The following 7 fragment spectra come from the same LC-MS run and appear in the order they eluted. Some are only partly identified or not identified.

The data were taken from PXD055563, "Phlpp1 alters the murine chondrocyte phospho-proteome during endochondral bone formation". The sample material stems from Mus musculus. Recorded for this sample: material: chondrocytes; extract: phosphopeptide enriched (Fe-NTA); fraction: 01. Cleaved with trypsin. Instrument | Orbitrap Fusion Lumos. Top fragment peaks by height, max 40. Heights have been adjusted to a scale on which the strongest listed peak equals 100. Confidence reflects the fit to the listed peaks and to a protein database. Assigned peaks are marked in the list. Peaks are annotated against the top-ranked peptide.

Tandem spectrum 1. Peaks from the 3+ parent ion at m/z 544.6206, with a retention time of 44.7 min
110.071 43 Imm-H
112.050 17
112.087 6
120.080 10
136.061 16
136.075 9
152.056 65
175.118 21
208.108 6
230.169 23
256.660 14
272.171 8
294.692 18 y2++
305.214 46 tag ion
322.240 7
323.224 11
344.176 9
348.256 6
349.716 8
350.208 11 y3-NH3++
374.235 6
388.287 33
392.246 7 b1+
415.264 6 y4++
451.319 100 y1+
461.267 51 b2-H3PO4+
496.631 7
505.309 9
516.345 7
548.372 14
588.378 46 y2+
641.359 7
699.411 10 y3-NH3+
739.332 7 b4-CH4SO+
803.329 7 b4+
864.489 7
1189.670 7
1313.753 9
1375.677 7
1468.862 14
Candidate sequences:
#1 (tmtpro)-SS(ph)PM(ox)LQHK(tmtpro) (confidence 0.98)
Elemental formula: C55[13C]14H117N14[15N]4O22PS | Explained intensity: 49% | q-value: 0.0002

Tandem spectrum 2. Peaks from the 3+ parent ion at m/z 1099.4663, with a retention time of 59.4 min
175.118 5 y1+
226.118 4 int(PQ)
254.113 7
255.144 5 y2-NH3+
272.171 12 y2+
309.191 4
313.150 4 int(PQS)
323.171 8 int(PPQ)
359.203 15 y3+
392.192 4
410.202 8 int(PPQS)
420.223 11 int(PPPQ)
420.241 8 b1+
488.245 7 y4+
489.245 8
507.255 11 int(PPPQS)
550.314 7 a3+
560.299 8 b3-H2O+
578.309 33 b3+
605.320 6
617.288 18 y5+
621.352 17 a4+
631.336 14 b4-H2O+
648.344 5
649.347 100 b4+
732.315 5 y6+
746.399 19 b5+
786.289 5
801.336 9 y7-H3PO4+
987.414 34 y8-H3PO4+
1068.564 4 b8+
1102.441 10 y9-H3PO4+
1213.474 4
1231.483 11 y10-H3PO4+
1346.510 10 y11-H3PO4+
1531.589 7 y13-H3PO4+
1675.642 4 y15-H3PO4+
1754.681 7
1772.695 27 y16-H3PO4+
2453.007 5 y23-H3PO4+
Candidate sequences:
#1 (tmtpro)-DGTAPPPQSPSSPGSGQDEDWS(ph)DEESPR (confidence 0.99)
Elemental formula: C127[13C]7H200N35[15N]2O58P | Explained intensity: 90% | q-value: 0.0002

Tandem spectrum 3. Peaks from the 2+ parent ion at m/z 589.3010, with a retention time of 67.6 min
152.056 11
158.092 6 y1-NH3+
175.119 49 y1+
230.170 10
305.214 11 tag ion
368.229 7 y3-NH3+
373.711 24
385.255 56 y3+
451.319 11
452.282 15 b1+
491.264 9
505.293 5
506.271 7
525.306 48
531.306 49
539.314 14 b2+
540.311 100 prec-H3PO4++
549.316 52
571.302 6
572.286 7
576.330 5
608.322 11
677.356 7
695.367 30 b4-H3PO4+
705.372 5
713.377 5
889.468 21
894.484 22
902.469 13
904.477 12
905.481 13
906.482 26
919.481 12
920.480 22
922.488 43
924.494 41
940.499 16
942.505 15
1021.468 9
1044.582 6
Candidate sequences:
#1 (tmtpro)-FSSS(ph)PLR (confidence 0.85)
#2 (tmtpro)-FSS(ph)SPLR (confidence 0.10)
Too few site-determining ions to place the modification firmly.
Elemental formula: C43[13C]7H82N11[15N]2O17P | Explained intensity: 35% | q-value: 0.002

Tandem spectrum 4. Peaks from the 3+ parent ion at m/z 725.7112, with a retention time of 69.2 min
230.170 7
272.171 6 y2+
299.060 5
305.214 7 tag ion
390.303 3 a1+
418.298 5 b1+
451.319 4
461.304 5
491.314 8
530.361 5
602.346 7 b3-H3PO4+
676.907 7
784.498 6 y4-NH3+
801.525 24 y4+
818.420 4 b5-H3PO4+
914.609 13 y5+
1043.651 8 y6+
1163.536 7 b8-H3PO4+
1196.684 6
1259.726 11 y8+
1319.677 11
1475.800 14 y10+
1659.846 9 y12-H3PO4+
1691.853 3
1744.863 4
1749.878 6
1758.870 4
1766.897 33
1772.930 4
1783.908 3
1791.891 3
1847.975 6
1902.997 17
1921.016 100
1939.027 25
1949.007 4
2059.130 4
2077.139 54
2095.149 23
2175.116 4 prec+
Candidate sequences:
#1 (tmtpro)-IS(ph)DSESEELPK(tmtpro)PR (confidence 0.95)
Elemental formula: C78[13C]14H154N19[15N]4O34P | Explained intensity: 27% | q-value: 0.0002

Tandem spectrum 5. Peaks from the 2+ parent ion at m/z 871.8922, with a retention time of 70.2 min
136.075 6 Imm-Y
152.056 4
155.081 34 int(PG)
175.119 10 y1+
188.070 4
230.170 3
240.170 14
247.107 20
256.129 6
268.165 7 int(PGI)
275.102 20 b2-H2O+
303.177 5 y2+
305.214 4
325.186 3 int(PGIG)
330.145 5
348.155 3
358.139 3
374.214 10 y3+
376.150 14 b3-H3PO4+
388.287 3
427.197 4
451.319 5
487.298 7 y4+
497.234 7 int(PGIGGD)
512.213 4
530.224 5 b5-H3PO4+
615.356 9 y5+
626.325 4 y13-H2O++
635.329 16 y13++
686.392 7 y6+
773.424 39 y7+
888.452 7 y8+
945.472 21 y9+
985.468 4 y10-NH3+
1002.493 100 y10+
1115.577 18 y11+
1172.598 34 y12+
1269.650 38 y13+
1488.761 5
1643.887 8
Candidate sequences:
#1 (ac)-SYT(ph)PGIGGDSAQLAQR (confidence 0.50)
#2 (ac)-S(ph)YTPGIGGDSAQLAQR (confidence 0.50)
Too few site-determining ions to place the modification firmly.

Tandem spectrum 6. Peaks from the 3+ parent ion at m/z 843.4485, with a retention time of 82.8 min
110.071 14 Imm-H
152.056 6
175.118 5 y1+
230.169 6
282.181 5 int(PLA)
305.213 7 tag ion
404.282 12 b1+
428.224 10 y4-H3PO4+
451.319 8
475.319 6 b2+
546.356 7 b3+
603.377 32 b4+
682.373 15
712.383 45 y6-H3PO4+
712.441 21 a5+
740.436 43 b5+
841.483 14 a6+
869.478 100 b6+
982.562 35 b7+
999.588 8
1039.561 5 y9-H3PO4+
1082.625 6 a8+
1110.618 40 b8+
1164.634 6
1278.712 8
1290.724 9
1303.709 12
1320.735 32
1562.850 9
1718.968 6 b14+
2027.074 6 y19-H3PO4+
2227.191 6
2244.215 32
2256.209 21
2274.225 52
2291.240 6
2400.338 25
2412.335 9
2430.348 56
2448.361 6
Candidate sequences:
#1 (tmtpro)-VAAGHELQPLAIVDQRPS(ph)SR (confidence 0.55)
#2 (tmtpro)-VAAGHELQPLAIVDQRPSS(ph)R (confidence 0.45)
Too few site-determining ions to place the modification firmly.

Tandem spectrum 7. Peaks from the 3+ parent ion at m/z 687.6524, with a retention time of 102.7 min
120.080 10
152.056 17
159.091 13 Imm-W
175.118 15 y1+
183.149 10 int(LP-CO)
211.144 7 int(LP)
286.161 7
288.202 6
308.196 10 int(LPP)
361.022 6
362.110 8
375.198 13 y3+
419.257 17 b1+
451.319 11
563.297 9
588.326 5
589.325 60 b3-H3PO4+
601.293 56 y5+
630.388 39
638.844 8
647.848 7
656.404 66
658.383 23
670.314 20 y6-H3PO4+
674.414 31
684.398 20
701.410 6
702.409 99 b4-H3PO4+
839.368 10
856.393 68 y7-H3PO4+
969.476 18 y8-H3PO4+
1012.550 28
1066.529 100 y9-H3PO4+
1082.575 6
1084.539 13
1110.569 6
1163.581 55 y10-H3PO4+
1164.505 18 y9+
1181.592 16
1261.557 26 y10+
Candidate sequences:
#1 (tmtpro)-NTS(ph)LPPLWS(ph)PEAER (confidence 0.70)
#2 (tmtpro)-NT(ph)SLPPLWS(ph)PEAER (confidence 0.25)
Too few site-determining ions to place the modification firmly.